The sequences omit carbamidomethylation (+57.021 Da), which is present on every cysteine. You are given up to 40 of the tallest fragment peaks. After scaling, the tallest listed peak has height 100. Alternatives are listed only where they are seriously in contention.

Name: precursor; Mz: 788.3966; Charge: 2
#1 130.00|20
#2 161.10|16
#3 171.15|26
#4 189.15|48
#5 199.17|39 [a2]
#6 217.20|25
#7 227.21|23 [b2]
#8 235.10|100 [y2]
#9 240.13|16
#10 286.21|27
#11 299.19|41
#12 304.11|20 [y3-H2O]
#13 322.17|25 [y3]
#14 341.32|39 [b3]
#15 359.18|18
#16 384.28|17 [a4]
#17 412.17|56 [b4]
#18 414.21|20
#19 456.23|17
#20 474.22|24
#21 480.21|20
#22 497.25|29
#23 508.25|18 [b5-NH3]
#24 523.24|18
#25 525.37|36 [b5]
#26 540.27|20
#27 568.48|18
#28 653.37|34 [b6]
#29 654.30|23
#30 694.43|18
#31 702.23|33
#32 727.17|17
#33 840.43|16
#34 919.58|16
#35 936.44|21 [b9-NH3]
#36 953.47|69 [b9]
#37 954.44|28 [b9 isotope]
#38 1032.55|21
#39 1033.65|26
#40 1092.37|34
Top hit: ILNALQGNEISTSTD
Estimated probability: 0.99
Alternative assignments: nothing close
Modified residues: none | Elemental formula: C65H110N18O27 | Monoisotopic mass: 1574.7788 Da | Precursor mass error: -0.1 ppm | Bond coverage: 8 of 14 | Protein's organism: Danio rerio | Cleavage: one end was not made by the enzyme | Residues the ladder does not order: G7-E9, I10-T12, T14-D15

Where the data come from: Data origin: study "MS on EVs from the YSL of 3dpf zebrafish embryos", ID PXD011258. Sample organism: Danio rerio. Conditions of this sample: material: extracellular vesicles. Enzymatic digestion was performed using trypsin. These are HCD spectra acquired on LTQ Orbitrap. Expect fragment mass errors of up to 0.5 m/z.